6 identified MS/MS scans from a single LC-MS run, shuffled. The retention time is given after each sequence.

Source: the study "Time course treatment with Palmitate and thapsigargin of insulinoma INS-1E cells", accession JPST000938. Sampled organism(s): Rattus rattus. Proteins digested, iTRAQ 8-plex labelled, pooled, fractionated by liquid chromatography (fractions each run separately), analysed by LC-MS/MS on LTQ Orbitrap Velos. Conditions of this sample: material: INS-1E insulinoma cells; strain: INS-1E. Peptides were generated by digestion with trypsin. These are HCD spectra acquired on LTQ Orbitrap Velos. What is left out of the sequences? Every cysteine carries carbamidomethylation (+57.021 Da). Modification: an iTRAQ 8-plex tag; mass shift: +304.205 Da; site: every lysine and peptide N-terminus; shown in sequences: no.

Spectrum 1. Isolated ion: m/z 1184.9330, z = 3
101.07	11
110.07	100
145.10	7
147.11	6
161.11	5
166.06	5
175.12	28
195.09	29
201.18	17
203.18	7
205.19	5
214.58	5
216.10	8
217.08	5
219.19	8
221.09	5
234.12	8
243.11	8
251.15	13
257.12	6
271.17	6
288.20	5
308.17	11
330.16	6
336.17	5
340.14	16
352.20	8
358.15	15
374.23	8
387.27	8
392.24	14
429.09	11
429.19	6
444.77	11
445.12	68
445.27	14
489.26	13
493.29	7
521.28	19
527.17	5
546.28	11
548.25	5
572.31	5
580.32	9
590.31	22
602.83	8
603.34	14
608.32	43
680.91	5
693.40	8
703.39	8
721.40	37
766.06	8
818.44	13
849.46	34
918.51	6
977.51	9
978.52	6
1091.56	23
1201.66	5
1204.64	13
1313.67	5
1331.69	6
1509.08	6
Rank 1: SESLQQNLLHGYAFSQDENGIVSQSEVIR (confidence 0.99)
Fragment annotation:
101.07	11	immonium Q
110.07	100	immonium H
145.10	7	unassigned
147.11	6	unassigned
161.11	5	unassigned
166.06	5	unassigned
175.12	28	y1
195.09	29	internal HG
201.18	17	unassigned
203.18	7	unassigned
205.19	5	unassigned
214.58	5	unassigned
216.10	8	internal SQ
217.08	5	internal ES
219.19	8	unassigned
221.09	5	internal GY
234.12	8	unassigned
243.11	8	internal QN
251.15	13	internal LH
257.12	6	internal QQ
271.17	6	y2-NH3
288.20	5	y2
308.17	11	internal LHG
330.16	6	unassigned
336.17	5	unassigned
340.14	16	unassigned
352.20	8	unassigned
358.15	15	internal HGY
374.23	8	unassigned
387.27	8	y3
392.24	14	b1
429.09	11	unassigned
429.19	6	internal HGYA
444.77	11	unassigned
445.12	68	unassigned
445.27	14	unassigned
489.26	13	unassigned
493.29	7	a2
521.28	19	b2
527.17	5	unassigned
546.28	11	unassigned
548.25	5	unassigned
572.31	5	unassigned
580.32	9	a3
590.31	22	b3-H2O
602.83	8	unassigned
603.34	14	y5
608.32	43	b3
680.91	5	unassigned
693.40	8	a4
703.39	8	b4-H2O
721.40	37	b4
766.06	8	unassigned
818.44	13	y7
849.46	34	b5
918.51	6	unassigned
977.51	9	b6
978.52	6	b6 isotope
1091.56	23	b7
1201.66	5	y11
1204.64	13	b8
1313.67	5	y12-NH3
1331.69	6	unassigned
1509.08	6	unassigned
Retention time: 72.9 min

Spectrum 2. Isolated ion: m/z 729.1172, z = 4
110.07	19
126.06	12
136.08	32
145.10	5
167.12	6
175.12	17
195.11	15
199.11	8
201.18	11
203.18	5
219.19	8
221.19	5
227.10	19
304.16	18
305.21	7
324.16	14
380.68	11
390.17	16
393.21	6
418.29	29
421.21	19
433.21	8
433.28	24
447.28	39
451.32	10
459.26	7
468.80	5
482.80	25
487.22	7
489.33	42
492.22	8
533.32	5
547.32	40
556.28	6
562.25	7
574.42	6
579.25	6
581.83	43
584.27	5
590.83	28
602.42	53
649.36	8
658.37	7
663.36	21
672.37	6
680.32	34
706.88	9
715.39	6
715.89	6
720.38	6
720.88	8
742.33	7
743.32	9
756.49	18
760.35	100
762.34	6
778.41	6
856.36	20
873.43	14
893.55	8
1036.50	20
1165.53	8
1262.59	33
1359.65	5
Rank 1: LALPGHAESYNPPPEYLPTEEER (confidence 0.99)
Fragment annotation:
110.07	19	immonium H
126.06	12	unassigned
136.08	32	immonium Y
145.10	5	unassigned
167.12	6	internal PP-CO
175.12	17	y1
195.11	15	internal PP
199.11	8	internal PT
201.18	11	unassigned
203.18	5	unassigned
219.19	8	unassigned
221.19	5	unassigned
227.10	19	internal PE
304.16	18	y2
305.21	7	cleaved tag
324.16	14	internal PPE
380.68	11	y6²⁺
390.17	16	internal PEY
393.21	6	unassigned
418.29	29	b1
421.21	19	internal PPPE
433.21	8	y3
433.28	24	unassigned
447.28	39	b6²⁺
451.32	10	unassigned
459.26	7	unassigned
468.80	5	unassigned
482.80	25	b7²⁺
487.22	7	internal PPEY
489.33	42	b2
492.22	8	internal PGHAE
533.32	5	unassigned
547.32	40	b8²⁺
556.28	6	unassigned
562.25	7	y4
574.42	6	a3
579.25	6	internal PGHAES
581.83	43	b9-H2O²⁺
584.27	5	internal PPPEY
590.83	28	b9²⁺
602.42	53	b3
649.36	8	unassigned
658.37	7	unassigned
663.36	21	b10-H2O²⁺
672.37	6	b10²⁺
680.32	34	y11²⁺
706.88	9	unassigned
715.39	6	unassigned
715.89	6	unassigned
720.38	6	b11-H2O²⁺
720.88	8	b11-NH3²⁺
742.33	7	y6-H2O
743.32	9	y6-NH3
756.49	18	b5
760.35	100	y6
762.34	6	unassigned
778.41	6	unassigned
856.36	20	unassigned
873.43	14	y7
893.55	8	b6
1036.50	20	y8
1165.53	8	y9
1262.59	33	y10
1359.65	5	y11
Retention time: 63.3 min

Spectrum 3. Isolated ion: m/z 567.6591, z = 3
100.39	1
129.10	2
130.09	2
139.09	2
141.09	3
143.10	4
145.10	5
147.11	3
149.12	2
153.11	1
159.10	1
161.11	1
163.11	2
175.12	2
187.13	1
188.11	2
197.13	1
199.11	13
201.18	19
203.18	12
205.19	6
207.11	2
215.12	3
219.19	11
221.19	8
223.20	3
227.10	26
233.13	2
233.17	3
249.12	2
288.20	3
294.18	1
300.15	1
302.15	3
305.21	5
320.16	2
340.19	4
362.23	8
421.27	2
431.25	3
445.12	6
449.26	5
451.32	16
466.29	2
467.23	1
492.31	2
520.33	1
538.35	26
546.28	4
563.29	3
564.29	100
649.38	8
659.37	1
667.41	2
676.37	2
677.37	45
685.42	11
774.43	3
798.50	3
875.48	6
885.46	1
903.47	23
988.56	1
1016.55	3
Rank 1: GSDLPELFSK (confidence 0.99)
Fragment annotation:
100.39	1	unassigned
129.10	2	unassigned
130.09	2	unassigned
139.09	2	unassigned
141.09	3	unassigned
143.10	4	unassigned
145.10	5	unassigned
147.11	3	unassigned
149.12	2	unassigned
153.11	1	unassigned
159.10	1	unassigned
161.11	1	unassigned
163.11	2	unassigned
175.12	2	unassigned
187.13	1	unassigned
188.11	2	unassigned
197.13	1	unassigned
199.11	13	internal PE-CO
201.18	19	unassigned
203.18	12	unassigned
205.19	6	unassigned
207.11	2	unassigned
215.12	3	unassigned
219.19	11	unassigned
221.19	8	unassigned
223.20	3	unassigned
227.10	26	internal PE
233.13	2	unassigned
233.17	3	unassigned
249.12	2	unassigned
288.20	3	unassigned
294.18	1	unassigned
300.15	1	unassigned
302.15	3	unassigned
305.21	5	cleaved tag
320.16	2	unassigned
340.19	4	internal LPE
362.23	8	b1
421.27	2	a2
431.25	3	b2-H2O
445.12	6	unassigned
449.26	5	b2
451.32	16	y1
466.29	2	unassigned
467.23	1	unassigned
492.31	2	unassigned
520.33	1	y2-H2O
538.35	26	y2
546.28	4	b3-H2O
563.29	3	unassigned
564.29	100	b3
649.38	8	a4
659.37	1	b4-H2O
667.41	2	y3-H2O
676.37	2	unassigned
677.37	45	b4
685.42	11	y3
774.43	3	b5
798.50	3	y4
875.48	6	a6
885.46	1	b6-H2O
903.47	23	b6
988.56	1	a7
1016.55	3	b7
Retention time: 66.5 min

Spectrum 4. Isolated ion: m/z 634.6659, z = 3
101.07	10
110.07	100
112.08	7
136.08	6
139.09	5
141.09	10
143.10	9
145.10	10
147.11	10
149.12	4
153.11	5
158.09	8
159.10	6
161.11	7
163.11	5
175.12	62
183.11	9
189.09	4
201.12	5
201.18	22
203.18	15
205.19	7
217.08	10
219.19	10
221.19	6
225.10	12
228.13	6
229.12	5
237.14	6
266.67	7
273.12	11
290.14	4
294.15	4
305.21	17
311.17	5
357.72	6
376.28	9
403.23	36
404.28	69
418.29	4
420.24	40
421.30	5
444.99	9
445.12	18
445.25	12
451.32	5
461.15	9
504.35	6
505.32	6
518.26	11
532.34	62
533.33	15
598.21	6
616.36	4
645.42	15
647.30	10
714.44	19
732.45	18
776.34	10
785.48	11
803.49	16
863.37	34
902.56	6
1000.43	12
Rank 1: VQISAVHSEEDIDR (confidence 0.99)
Fragment annotation:
101.07	10	immonium Q
110.07	100	immonium H
112.08	7	unassigned
136.08	6	unassigned
139.09	5	unassigned
141.09	10	unassigned
143.10	9	unassigned
145.10	10	unassigned
147.11	10	unassigned
149.12	4	unassigned
153.11	5	unassigned
158.09	8	y1-NH3
159.10	6	unassigned
161.11	7	unassigned
163.11	5	unassigned
175.12	62	y1
183.11	9	internal IS-H2O
189.09	4	internal SE-CO
201.12	5	internal IS
201.18	22	unassigned
203.18	15	unassigned
205.19	7	unassigned
217.08	10	internal SE
219.19	10	unassigned
221.19	6	unassigned
225.10	12	internal HS
228.13	6	unassigned
229.12	5	internal DI
237.14	6	internal VH
266.67	7	unassigned
273.12	11	y2-NH3
290.14	4	y2
294.15	4	unassigned
305.21	17	cleaved tag
311.17	5	unassigned
357.72	6	unassigned
376.28	9	a1
403.23	36	y3
404.28	69	b1
418.29	4	unassigned
420.24	40	unassigned
421.30	5	unassigned
444.99	9	unassigned
445.12	18	unassigned
445.25	12	unassigned
451.32	5	unassigned
461.15	9	internal SEED
504.35	6	a2
505.32	6	unassigned
518.26	11	y4
532.34	62	b2
533.33	15	unassigned
598.21	6	unassigned
616.36	4	unassigned
645.42	15	b3
647.30	10	y5
714.44	19	b4-H2O
732.45	18	b4
776.34	10	y6
785.48	11	b5-H2O
803.49	16	b5
863.37	34	y7
902.56	6	b6
1000.43	12	y8
Retention time: 45.0 min

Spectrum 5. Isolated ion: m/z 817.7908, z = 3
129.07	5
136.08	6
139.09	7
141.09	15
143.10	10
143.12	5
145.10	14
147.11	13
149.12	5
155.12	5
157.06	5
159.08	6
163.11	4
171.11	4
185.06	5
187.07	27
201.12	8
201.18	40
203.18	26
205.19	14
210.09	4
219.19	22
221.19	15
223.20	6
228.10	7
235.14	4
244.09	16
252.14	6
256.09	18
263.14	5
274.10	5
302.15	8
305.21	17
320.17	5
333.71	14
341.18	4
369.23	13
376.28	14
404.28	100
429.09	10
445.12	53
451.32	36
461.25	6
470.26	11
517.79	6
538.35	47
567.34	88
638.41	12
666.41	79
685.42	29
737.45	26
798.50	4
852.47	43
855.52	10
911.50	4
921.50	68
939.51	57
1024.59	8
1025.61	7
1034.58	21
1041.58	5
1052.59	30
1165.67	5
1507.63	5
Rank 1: VYVADSLISSAGEGLFSK (confidence 0.99)
Fragment annotation:
129.07	5	internal AG
136.08	6	immonium Y
139.09	7	unassigned
141.09	15	unassigned
143.10	10	unassigned
143.12	5	internal VA-CO
145.10	14	unassigned
147.11	13	unassigned
149.12	5	unassigned
155.12	5	unassigned
157.06	5	unassigned
159.08	6	internal SA
163.11	4	unassigned
171.11	4	internal VA
185.06	5	unassigned
187.07	27	internal AD
201.12	8	internal SL
201.18	40	unassigned
203.18	26	unassigned
205.19	14	unassigned
210.09	4	unassigned
219.19	22	unassigned
221.19	15	unassigned
223.20	6	unassigned
228.10	7	unassigned
235.14	4	internal YV-CO
244.09	16	internal GEG
252.14	6	unassigned
256.09	18	internal ADS-H2O
263.14	5	internal YV
274.10	5	internal ADS
302.15	8	unassigned
305.21	17	cleaved tag
320.17	5	unassigned
333.71	14	unassigned
341.18	4	unassigned
369.23	13	unassigned
376.28	14	a1
404.28	100	b1
429.09	10	unassigned
445.12	53	unassigned
451.32	36	y1
461.25	6	unassigned
470.26	11	unassigned
517.79	6	unassigned
538.35	47	y2
567.34	88	b2
638.41	12	a3
666.41	79	b3
685.42	29	y3
737.45	26	b4
798.50	4	y4
852.47	43	b5
855.52	10	y5
911.50	4	a6
921.50	68	b6-H2O
939.51	57	b6
1024.59	8	a7
1025.61	7	a7 isotope
1034.58	21	b7-H2O
1041.58	5	y7
1052.59	30	b7
1165.67	5	b8
1507.63	5	unassigned
Retention time: 87.7 min

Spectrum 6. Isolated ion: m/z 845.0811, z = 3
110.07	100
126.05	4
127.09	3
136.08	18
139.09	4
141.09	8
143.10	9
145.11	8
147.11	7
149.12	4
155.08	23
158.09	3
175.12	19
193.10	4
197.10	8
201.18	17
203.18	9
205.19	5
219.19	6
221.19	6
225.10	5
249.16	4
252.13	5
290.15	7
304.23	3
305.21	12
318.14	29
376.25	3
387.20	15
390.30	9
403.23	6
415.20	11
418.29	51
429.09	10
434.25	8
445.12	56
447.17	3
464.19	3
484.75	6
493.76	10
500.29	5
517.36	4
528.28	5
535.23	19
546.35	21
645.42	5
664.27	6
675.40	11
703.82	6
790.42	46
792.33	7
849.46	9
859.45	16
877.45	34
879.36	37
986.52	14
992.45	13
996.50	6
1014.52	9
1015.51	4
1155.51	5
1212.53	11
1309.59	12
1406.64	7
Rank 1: LQEDSHIPPGYISQEACER (confidence 0.99)
Fragment annotation:
110.07	100	immonium H
126.05	4	unassigned
127.09	3	internal PG-CO
136.08	18	immonium Y
139.09	4	unassigned
141.09	8	unassigned
143.10	9	unassigned
145.11	8	unassigned
147.11	7	unassigned
149.12	4	unassigned
155.08	23	internal PG
158.09	3	y1-NH3
175.12	19	y1
193.10	4	unassigned
197.10	8	internal SH-CO
201.18	17	unassigned
203.18	9	unassigned
205.19	5	unassigned
219.19	6	unassigned
221.19	6	unassigned
225.10	5	internal SH
249.16	4	unassigned
252.13	5	internal PPG
290.15	7	unassigned
304.23	3	unassigned
305.21	12	cleaved tag
318.14	29	internal PGY
376.25	3	unassigned
387.20	15	unassigned
390.30	9	a1
403.23	6	unassigned
415.20	11	internal PPGY
418.29	51	b1
429.09	10	unassigned
434.25	8	unassigned
445.12	56	unassigned
447.17	3	y3-NH3
464.19	3	y3
484.75	6	unassigned
493.76	10	unassigned
500.29	5	unassigned
517.36	4	unassigned
528.28	5	internal PPGYI
535.23	19	y4
546.35	21	b2
645.42	5	unassigned
664.27	6	y5
675.40	11	b3
703.82	6	y12²⁺
790.42	46	b4
792.33	7	y6
849.46	9	a5
859.45	16	b5-H2O
877.45	34	b5
879.36	37	y7
986.52	14	a6
992.45	13	y8
996.50	6	b6-H2O
1014.52	9	b6
1015.51	4	b6 isotope
1155.51	5	y9
1212.53	11	y10
1309.59	12	y11
1406.64	7	y12
Retention time: 53.7 min